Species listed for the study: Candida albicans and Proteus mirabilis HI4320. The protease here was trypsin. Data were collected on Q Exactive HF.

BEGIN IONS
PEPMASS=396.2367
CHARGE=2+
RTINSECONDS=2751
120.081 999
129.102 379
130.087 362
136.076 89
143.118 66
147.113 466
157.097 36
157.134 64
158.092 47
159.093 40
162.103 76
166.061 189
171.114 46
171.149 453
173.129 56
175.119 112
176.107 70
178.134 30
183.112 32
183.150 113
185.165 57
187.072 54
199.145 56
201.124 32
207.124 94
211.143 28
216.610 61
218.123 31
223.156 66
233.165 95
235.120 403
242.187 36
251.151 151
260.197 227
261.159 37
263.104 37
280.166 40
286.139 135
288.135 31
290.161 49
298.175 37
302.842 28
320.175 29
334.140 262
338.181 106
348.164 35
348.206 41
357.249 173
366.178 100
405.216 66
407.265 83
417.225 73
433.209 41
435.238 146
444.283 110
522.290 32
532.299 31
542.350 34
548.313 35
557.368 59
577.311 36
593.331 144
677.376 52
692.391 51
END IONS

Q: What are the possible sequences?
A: VVADFIK (confidence 99%)

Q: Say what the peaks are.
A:
| m/z | ion |
|---|---|
| 120.081 | imm. F |
| 147.113 | y1+ |
| 171.149 | a2+ |
| 129.102 | y1-H2O+ |
| 130.087 | y1-NH3+ |
| 334.140 | int ADF |
| 260.197 | y2+ |
| 593.331 | y5+ |
| 286.139 | int VAD |
| 233.165 | int FI-CO |
| 407.265 | y3+ |
| 143.118 | int VA-CO |
| 199.145 | b2+ |
| 187.072 | int AD |
| 692.391 | y6+ |
| 171.114 | int VA |
| 433.209 | int VADF |
| 263.104 | int DF |
| 261.159 | int FI |
| 242.187 | a3+ |
| 522.290 | y4+ |